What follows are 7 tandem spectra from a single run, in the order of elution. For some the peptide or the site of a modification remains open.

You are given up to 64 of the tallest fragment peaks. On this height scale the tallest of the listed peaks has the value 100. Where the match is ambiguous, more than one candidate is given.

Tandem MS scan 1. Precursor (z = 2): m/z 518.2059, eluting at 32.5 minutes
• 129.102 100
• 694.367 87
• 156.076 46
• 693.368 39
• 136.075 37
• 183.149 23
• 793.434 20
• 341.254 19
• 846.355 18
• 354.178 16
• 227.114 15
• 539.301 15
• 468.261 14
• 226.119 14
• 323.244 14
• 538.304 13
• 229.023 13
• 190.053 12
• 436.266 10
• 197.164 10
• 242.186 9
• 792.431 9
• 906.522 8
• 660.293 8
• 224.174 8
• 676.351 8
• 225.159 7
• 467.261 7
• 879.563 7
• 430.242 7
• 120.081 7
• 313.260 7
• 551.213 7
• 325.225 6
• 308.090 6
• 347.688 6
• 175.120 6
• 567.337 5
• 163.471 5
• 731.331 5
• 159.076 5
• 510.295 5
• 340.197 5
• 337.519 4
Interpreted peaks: [(430.242, "y_4"), (660.293, "y_6"), (731.331, "y_7"), (846.355, "y_8"), (190.053, "b_1")]
Candidate peptides:
1) [+42.0106]-M[+15.9949]DADDSRAP [leaning]
Probable second peptide in the scan: KLVPQQLAH (2+), giving y_1 156.076, y_2 227.114, b_2 242.186, y_3 340.197, b_3 341.254, y_6 693.368, y_7 792.431

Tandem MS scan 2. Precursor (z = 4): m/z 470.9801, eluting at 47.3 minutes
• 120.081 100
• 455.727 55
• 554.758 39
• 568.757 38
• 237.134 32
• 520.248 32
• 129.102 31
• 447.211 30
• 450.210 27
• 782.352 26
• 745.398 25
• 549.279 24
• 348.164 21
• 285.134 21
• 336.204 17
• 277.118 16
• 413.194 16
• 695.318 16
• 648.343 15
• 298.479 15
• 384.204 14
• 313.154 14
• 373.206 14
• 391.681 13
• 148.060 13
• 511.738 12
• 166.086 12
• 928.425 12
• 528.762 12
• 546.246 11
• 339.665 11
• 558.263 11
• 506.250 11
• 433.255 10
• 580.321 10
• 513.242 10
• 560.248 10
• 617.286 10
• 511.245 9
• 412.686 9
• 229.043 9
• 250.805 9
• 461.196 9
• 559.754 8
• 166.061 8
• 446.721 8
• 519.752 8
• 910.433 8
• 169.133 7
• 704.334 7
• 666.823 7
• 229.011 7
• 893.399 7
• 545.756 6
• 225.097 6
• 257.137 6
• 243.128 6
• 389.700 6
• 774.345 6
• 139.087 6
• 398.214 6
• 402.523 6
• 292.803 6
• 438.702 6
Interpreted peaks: no ion series assigned
Candidate peptides: unknown

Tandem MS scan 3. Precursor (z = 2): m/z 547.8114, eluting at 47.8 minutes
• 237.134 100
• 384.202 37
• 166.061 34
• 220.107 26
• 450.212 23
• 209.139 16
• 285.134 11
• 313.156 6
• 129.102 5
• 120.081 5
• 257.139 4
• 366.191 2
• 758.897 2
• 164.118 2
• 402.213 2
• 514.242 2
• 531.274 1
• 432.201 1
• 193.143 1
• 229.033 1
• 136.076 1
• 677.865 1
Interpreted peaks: no ion series assigned
Candidate peptides: none found

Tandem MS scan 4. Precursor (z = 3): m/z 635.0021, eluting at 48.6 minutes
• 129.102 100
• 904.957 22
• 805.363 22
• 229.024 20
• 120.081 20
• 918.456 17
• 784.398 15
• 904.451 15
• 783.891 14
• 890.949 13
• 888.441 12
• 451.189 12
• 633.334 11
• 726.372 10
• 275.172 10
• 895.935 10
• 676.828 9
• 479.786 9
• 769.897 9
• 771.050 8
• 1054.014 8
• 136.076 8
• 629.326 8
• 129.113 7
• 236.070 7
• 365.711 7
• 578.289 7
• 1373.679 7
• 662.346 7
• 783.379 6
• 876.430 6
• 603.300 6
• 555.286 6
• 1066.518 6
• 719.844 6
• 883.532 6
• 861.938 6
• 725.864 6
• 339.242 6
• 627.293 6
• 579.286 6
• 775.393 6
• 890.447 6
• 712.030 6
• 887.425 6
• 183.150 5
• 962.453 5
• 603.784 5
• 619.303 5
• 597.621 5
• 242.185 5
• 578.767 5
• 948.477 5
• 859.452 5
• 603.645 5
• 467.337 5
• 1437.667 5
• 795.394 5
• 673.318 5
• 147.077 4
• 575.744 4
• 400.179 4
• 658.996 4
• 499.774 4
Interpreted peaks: no ion series assigned
Candidate peptides: unidentified

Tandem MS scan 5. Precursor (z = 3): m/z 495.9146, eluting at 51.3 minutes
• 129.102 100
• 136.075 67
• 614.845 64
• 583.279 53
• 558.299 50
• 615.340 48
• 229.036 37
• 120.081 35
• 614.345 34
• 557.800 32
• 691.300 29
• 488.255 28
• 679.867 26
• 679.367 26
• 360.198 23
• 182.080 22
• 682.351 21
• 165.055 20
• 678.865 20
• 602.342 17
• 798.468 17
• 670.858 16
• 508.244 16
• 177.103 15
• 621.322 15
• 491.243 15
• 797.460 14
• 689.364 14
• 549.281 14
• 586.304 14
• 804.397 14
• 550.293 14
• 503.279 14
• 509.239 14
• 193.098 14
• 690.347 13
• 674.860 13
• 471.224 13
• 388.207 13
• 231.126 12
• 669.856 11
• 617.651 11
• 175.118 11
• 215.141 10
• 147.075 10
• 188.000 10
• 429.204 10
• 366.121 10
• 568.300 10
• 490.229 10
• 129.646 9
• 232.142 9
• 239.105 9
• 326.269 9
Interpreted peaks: [(182.080, "y_1"), (583.279, "y_5"), (682.351, "y_6"), (429.204, "b_4"), (691.300, "b_6"), (804.397, "b_7"), (490.229, "prec-17^3+"), (120.081, "immonium F"), (136.075, "immonium Y")]
Candidate peptides:
1) KEGNFDIVSGTRY [fairly confident]
Precursor mass error: -2.7 ppm
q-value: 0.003
Probable second peptide in the scan: KYESLELC[+57.0215]RPVLQQGR (4+), giving y_1 175.118, y_3 360.198, y_4 488.255, b_5 621.322, y_7 797.460

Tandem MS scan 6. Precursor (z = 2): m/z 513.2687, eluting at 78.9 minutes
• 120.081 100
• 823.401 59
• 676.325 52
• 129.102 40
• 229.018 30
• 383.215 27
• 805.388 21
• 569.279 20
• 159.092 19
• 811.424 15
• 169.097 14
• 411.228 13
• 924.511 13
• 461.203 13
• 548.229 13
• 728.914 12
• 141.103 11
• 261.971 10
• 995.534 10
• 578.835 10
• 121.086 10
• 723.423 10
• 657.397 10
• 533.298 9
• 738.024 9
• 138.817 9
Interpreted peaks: [(676.325, "b_6"), (823.401, "b_7"), (805.388, "b_7-18"), (461.203, "internal PTDF"), (120.081, "immonium F"), (121.086, "immonium F 13C")]
Candidate peptides:
1) KFSPTDFLA [leaning]

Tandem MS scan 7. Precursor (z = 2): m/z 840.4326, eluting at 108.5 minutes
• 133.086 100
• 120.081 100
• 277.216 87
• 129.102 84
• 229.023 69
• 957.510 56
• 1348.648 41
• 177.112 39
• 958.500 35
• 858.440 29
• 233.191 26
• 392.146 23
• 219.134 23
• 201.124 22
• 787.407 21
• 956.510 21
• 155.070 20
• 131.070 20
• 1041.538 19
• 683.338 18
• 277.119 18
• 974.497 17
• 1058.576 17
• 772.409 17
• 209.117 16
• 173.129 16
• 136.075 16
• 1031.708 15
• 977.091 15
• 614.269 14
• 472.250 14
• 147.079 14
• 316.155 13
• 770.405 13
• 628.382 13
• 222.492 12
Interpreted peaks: [(219.134, "y_2"), (787.407, "b_7"), (858.440, "b_8"), (957.510, "b_9"), (1348.648, "b_12"), (201.124, "y_2-18"), (392.146, "internal FED"), (120.081, "immonium F")]
Candidate peptides:
1) KADMVIEAVFEDLSL [fairly confident]
Precursor mass error: +1.1 ppm
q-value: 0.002

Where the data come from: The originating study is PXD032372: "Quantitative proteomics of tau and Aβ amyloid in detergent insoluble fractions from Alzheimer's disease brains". The sample is from Homo sapiens. The sample: material: frontal cortex; clinical group: Alzheimer's disease. Digestion enzyme: Lys-N. MS instrument: Orbitrap Eclipse | fragmentation: HCD.